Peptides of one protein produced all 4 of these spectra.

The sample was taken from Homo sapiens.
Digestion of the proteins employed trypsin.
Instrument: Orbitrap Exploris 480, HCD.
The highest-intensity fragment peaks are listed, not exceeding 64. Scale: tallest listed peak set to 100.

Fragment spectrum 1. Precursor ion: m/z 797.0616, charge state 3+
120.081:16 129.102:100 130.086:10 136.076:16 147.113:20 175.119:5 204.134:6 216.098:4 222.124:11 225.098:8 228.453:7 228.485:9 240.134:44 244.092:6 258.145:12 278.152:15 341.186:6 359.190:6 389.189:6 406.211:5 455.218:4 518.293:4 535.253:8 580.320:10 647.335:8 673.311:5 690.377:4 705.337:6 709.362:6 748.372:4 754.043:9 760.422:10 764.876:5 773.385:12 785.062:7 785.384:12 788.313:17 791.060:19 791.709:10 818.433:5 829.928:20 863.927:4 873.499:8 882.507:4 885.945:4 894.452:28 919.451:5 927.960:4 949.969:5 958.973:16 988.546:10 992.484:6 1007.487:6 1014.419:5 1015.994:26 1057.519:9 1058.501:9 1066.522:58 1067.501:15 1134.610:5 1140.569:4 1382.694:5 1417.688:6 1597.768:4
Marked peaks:
- y1 +K, 147.11
- y2 +M, 278.15
- y3 +Q, 406.21
- y4 +E, 535.25
- y9(2+), 580.32
- y11(2+) +EE, 709.36
- y12(2+) +Q, 773.39
- y13(2+) +L, 829.93
- y14(2+) +E, 894.45
- y15(2+) +E, 958.97
- y16(2+) +N, 1015.99
- y17(2+) +T, 1066.52
- y18(3+) +K, 754.04
- b2 +EK, 258.15
- b3 +T, 359.19
- b14(2+), 863.93
- b15(2+) +Q, 927.96
- b16(2+) +E, 992.48
- y1-H2O, 129.10
- y1-NH3, 130.09
- y3-NH3, 389.19
- y12-NH3(2+), 764.88
- y14-NH3(2+), 885.95
- y15-H2O(2+), 949.97
- y16-NH3(2+), 1007.49
- y17-H2O(2+), 1057.52
- b2-H2O, 240.13
- b3-H2O, 341.19
- b4-H2O, 455.22
- b15-NH3(2+), 919.45
- prec-H2O(3+), 791.06
- int(TN), 216.10
- int(NE), 244.09
Leading candidate: EKTNEELQEELRNLQEQMK
How sure: near certain

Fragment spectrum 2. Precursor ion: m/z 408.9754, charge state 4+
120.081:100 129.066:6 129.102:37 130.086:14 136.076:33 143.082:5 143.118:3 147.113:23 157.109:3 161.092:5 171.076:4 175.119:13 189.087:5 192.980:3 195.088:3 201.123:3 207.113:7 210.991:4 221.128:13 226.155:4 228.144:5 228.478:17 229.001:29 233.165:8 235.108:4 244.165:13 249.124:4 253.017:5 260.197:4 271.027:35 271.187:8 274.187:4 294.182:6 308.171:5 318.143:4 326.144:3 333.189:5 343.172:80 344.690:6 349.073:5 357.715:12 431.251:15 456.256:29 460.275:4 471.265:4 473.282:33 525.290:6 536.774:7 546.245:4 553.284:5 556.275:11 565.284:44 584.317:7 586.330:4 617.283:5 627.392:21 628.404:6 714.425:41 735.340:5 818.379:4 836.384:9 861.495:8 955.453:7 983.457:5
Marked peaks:
- y1 +K, 147.11
- y2 +P, 244.17
- y6, 627.39
- y7 +S, 714.43
- y7(2+), 357.72
- y8 +F, 861.50
- y8(2+), 431.25
- y10(2+) +ST, 525.29
- b2 +RA, 228.14
- b3 +D, 343.17
- b4 +L, 456.26
- b5 +Q, 584.32
- y1-H2O, 129.10
- y1-NH3, 130.09
- y2-H2O, 226.16
- b3-NH3, 326.14
- int(ST-CO), 161.09
- int(ST-H2O), 171.08
- int(ST), 189.09
- int(FS-CO), 207.11
- int(TF-CO), 221.13
- int(FS), 235.11
- int(TF), 249.12
- F immonium, 120.08
Leading candidate: RADLQSTFSGGRIPK
How sure: near certain

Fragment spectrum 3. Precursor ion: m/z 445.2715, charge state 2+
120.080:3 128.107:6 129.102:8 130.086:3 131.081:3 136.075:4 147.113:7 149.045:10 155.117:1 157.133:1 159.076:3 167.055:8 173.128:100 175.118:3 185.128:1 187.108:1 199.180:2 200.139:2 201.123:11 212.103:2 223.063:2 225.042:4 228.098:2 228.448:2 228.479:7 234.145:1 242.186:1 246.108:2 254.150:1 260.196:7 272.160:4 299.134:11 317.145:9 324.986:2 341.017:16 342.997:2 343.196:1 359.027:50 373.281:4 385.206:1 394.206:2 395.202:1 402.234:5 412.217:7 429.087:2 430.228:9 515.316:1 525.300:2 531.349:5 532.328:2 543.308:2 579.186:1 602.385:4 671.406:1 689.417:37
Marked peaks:
- y1 +K, 147.11
- y2 +L, 260.20
- y3 +L, 373.28
- y5 +SA, 531.35
- y6 +A, 602.39
- y7 +S, 689.42
- b2 +SI, 201.12
- y1-H2O, 129.10
- y1-NH3, 130.09
- y2-H2O, 242.19
- y7-H2O, 671.41
- a2, 173.13
- int(SA-CO), 131.08
- int(AL-CO), 157.13
- int(SA), 159.08
- int(AL), 185.13
- int(SAS-H2O), 228.10
- int(SAS), 246.11
- int(ISA-H2O), 254.15
- int(ISA), 272.16
- int(SASA), 317.15
- int(ASAL), 343.20
Leading candidate: SISASALLK
How sure: near certain

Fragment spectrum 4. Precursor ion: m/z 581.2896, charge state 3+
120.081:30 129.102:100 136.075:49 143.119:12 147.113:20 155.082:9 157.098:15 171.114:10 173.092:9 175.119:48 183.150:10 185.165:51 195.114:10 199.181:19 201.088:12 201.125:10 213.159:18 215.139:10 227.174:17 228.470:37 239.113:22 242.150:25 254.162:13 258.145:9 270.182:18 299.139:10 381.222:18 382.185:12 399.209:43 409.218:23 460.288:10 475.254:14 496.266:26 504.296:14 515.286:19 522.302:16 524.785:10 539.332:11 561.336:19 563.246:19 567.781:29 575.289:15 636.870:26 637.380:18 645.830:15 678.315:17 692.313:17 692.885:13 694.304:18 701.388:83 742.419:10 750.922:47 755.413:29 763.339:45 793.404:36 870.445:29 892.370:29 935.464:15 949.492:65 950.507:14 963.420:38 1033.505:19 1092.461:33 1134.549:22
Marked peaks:
- y1 +R, 175.12
- y6, 763.34
- y8 +AE, 963.42
- y9 +E, 1092.46
- b2 +HT, 239.11
- b4 +GI, 409.22
- b5 +L, 522.30
- b5-H2O, 504.30
- b7-H2O(2+), 381.22
- prec-H2O(3+), 575.29
Leading candidate: HTGILKEAEAEMQER
How sure: near certain

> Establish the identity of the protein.
Protein MCM10 homolog (MCM10, Q7L590).

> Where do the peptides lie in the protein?
EKTNEELQEELRNLQEQMK (109-127), RADLQSTFSGGRIPK (427-441), SISASALLK (555-563), HTGILKEAEAEMQER (741-755).

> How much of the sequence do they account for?
58 of 875 residues, which is 7%.